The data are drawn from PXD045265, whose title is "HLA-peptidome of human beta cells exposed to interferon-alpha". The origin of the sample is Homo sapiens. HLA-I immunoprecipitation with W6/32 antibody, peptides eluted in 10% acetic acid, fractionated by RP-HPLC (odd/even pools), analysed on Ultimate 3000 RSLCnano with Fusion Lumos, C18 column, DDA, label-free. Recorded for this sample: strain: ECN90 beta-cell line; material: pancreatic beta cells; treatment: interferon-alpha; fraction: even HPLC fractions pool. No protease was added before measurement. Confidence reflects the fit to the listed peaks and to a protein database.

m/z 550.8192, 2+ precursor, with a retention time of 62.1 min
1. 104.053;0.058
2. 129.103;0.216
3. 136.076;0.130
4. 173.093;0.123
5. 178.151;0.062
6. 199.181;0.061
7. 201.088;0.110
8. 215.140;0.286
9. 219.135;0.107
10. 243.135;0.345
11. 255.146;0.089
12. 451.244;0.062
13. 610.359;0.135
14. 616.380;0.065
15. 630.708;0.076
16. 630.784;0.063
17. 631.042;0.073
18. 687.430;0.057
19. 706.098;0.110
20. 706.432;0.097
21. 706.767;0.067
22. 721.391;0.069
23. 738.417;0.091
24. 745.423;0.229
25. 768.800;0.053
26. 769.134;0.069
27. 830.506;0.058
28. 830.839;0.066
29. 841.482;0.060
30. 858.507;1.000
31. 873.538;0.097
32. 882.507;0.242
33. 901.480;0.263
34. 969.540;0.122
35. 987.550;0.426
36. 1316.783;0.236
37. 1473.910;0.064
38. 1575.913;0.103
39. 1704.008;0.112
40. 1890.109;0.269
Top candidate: IEIERLQSL
Match probability: 99%
Matched intensity: 48% | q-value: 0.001 | From protein: Desmoplakin (DSP, P15924) | Protein's organism: Homo sapiens | Observed mass: 1099.624 Da | Order not fixed by the main ion series: R5-Q7
Peak identities: a2 215.140; y2 219.135; b2 243.135; y5 616.380; y6 745.423; y7-NH3 841.482; y7 858.507; b7 882.507; b8 969.540; y8 987.550